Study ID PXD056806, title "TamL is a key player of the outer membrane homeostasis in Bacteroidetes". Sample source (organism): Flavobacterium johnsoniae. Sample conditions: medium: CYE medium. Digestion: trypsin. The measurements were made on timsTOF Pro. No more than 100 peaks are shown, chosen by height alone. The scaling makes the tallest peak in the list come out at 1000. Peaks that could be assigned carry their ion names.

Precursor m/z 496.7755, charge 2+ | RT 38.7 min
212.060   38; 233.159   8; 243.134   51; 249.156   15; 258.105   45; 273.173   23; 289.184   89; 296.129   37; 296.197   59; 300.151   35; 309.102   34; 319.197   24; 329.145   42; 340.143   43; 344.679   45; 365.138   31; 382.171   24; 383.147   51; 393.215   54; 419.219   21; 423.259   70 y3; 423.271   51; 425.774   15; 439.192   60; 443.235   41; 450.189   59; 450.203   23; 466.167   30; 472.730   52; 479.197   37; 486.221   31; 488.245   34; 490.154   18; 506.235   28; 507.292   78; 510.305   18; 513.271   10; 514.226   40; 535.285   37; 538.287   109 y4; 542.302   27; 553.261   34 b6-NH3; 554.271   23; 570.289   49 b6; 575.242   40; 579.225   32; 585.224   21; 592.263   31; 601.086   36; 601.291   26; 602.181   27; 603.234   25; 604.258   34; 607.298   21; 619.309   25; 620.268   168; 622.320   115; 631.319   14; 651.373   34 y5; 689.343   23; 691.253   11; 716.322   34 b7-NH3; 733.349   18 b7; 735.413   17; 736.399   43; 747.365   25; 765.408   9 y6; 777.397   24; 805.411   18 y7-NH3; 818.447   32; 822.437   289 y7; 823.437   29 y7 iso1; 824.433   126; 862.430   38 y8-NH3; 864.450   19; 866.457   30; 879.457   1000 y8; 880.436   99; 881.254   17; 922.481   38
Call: IGGNIDYIK (prob. 0.99)
Elemental formula: C45H73N11O14
Error: +2.6 ppm
Matched intensity: 40%
Backbone bonds with an ion: 7 of 8
Precursor neutral mass: 991.536 Da
Stretches of unproven order: I8-K9